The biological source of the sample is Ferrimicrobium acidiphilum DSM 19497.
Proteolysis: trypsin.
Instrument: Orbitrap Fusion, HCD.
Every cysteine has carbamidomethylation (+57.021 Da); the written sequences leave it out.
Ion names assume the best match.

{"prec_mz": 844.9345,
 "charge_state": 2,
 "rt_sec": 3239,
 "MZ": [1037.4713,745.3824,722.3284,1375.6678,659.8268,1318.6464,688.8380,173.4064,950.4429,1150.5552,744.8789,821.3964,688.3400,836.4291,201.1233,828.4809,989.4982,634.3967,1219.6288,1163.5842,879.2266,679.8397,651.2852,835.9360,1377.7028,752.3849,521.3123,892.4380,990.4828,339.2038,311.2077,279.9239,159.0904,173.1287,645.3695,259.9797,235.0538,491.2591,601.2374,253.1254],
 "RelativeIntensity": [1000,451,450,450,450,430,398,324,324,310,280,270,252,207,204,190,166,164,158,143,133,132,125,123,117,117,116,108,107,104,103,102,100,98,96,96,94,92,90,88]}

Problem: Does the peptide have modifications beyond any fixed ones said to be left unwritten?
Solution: No modifications to list.

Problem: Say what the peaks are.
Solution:
173.1287 → a2
201.1233 → b2
339.2038 → internal LGPA
491.2591 → y5
521.3123 → b6-H2O
634.3967 → b7-H2O
651.2852 → y6
659.8268 → y13++
688.3400 → y14++
688.8380 → y14++ isotope
722.3284 → y7
744.8789 → y15++
745.3824 → y15++ isotope
821.3964 → y8
835.9360 → prec-H2O++
836.4291 → prec-NH3++
950.4429 → y9
1037.4713 → y10
1150.5552 → y11
1318.6464 → y13
1375.6678 → y14

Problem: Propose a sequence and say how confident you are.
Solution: SLLGPALSEVACSSAAR (confidence 99%)

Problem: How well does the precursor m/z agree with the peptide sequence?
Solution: The calculated value is m/z 844.9354, and the resulting error is -1.1 ppm.

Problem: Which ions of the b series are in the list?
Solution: b2.

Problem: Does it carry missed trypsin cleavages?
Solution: Missed cleavages: none.

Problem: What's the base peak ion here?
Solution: The signal at m/z 1037.4713 corresponds to y10, namely the last 10 residues (SEVACSSAAR), charge 1+.